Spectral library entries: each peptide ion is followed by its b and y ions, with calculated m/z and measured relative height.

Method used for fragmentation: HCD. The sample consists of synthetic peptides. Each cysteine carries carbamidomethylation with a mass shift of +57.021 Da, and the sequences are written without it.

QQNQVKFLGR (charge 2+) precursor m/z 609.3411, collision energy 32
175.119 19 y1
232.140 40 y2
257.124 13 b2
345.224 37 y3
371.167 28 b3
424.261 2 y7(2+)
481.283 18 y8(2+)
492.293 82 y4
499.226 3 b4
545.312 9 y9(2+)
598.294 2 b5
620.388 100 y5
719.456 55 y6
847.515 25 y7
873.458 1 b7
961.558 74 y8
986.542 1 b8
1043.563 1 b9
1089.616 4 y9

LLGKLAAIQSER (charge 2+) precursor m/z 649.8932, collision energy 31
175.119 10 y1
227.175 19 b2
284.197 5 b3
304.162 2 y2
391.194 8 y3
412.292 18 b4
444.251 1 y8(2+)
508.298 16 y9(2+)
519.252 17 y4
525.376 30 b5
536.809 51 y10(2+)
593.351 23 y11(2+)
596.413 12 b6
632.336 25 y5
667.450 7 b7
703.373 47 y6
774.410 100 y7
780.534 3 b8
887.495 93 y8
908.593 1 b9
995.625 1 b10
1015.589 5 y9
1072.611 40 y10
1124.667 1 b11
1185.695 2 y11

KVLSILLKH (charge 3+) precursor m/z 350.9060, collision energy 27
156.077 100 y1
199.132 3 y3(2+)
228.171 2 b2
255.674 19 y4(2+)
284.172 28 y2
312.216 4 y5(2+)
341.255 6 b3
355.732 7 y6(2+)
397.256 49 y3
412.274 20 y7(2+)
428.287 29 b4
461.808 9 y8(2+)
510.340 44 y4
541.371 26 b5
623.424 7 y5
654.455 2 b6
710.456 23 y6
823.540 3 y7

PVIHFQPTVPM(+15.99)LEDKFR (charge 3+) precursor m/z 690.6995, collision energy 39
175.119 100 y1
197.128 61 b2
310.213 15 b3
322.187 15 y2
361.703 30 b6(2+)
447.271 41 b4
450.282 71 y3
526.266 38 y8(2+)
565.309 37 y4
594.340 27 b5
626.324 17 y10(2+)
694.352 26 y5
722.398 69 b6
753.395 27 b13(2+)
807.436 56 y6
920.499 12 b8
937.485 9 y15(2+)
954.471 11 y7
1051.524 23 y8

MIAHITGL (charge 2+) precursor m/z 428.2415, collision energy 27
132.102 100 y1
189.123 45 y2
245.132 14 b2
290.171 11 y3
316.169 3 b3
334.183 5 b6(2+)
403.255 6 y4
453.228 36 b4
540.314 15 y5
566.312 23 b5
611.351 79 y6
667.360 18 b6
724.435 48 y7

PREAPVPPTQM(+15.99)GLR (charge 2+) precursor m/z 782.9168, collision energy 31
175.119 71 y1
254.161 49 b2
345.224 10 y3
383.204 33 b3
454.241 28 b4
650.362 100 b6
734.390 15 y13(2+)
915.472 51 y8
1073.574 11 b10
1111.593 46 y10
1182.630 14 y11
1311.673 19 y12
1390.715 16 b13